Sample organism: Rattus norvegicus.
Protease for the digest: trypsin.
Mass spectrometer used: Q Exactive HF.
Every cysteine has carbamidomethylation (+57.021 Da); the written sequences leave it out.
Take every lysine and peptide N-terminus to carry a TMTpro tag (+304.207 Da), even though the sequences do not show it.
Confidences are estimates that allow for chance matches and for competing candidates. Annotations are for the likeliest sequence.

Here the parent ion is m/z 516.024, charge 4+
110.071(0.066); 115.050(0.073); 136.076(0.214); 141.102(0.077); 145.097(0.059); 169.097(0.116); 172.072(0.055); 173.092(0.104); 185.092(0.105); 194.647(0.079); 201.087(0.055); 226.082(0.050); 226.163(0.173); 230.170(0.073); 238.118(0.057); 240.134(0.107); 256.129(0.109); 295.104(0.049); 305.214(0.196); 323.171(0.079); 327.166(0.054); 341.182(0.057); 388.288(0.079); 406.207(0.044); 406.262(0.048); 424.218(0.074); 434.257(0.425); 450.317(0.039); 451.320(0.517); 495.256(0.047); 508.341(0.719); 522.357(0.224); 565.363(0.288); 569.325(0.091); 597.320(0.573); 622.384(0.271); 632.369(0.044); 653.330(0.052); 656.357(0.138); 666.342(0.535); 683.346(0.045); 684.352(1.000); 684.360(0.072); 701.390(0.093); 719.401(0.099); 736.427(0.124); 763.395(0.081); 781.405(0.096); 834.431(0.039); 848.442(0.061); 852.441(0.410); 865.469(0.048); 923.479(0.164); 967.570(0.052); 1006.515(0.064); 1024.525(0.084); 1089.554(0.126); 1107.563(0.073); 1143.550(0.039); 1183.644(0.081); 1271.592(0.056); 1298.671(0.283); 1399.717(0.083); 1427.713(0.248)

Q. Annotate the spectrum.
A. y1 at 451.32, y1^2+ at 226.16, y2 at 508.34, y3 at 565.36, y4 at 622.38, y5 at 736.43, y6 at 865.47, b1 at 434.26, b2 at 597.32, b3 at 684.35, b4 at 781.41, b5 at 852.44, b6 at 923.48, b7 at 1024.53, y5-NH3 at 719.40, y6-NH3 at 848.44, b3-H2O at 666.34, b4-H2O at 763.40, b5-H2O at 834.43, b7-H2O at 1006.52, b8-H2O at 1107.56, a1 at 406.26, a2 at 569.33, a3 at 656.36, int(GG) at 115.05, int(PA-CO) at 141.10, int(AT-CO) at 145.10, int(PA) at 169.10, int(NG) at 172.07, int(AT) at 173.09, int(SP) at 185.09, int(AE) at 201.09, int(SPA-H2O) at 238.12, int(PAA) at 240.13, int(SPA) at 256.13, int(SPAA) at 327.17, int(PAAT) at 341.18, imm Y at 136.08, whole tag at 305.21

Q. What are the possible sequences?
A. EYSPAATTAENGGGK, confident

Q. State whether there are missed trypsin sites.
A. No.